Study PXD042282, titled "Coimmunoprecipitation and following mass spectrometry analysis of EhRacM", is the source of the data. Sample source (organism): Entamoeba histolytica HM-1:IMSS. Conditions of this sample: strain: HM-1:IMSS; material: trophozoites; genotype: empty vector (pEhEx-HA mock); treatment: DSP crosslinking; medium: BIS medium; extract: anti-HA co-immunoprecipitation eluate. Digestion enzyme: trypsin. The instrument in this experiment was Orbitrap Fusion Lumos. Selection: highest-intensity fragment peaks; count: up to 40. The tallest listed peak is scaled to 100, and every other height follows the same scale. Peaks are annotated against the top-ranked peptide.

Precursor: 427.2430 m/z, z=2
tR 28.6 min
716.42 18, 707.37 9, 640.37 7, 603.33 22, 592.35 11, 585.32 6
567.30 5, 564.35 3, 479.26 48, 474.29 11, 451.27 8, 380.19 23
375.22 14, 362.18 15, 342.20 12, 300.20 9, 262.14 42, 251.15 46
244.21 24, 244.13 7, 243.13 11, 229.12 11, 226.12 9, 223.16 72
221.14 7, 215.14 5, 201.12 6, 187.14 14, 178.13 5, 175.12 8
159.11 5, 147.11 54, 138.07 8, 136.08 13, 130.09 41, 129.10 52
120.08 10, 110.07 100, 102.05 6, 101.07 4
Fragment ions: y_1 at 147.11, y_2 at 262.14, y_3 at 375.22, y_4 at 474.29, y_5 at 603.33, y_6 at 716.42, b_2 at 251.15, b_3 at 380.19, b_4 at 479.26, b_5 at 592.35, b_6 at 707.37, y_1-H2O at 129.10, y_1-NH3 at 130.09, y_2-H2O at 244.13, y_5-H2O at 585.32, b_3-H2O at 362.18, a_2 at 223.16, a_4 at 451.27, a_5 at 564.35, internal-EV-CO at 201.12, internal-IE-CO at 215.14, internal-EV at 229.12, internal-IE at 243.13, internal-IEV at 342.20, imm(E) at 102.05, imm(H) at 110.07
Top hit: HIEVIDK (confidence 0.99)
Modifications: none
Error: +1.1 ppm
Explained intensity: 84%
Bond coverage: 6 of 6
Protein: Eukaryotic translation initiation factor 3 subunit C N-terminal domain-containing protein (EHI_140610, C4M3N3)
Protein positions: 181-187
Taxon: Entamoeba histolytica
Observed mass: 852.471 Da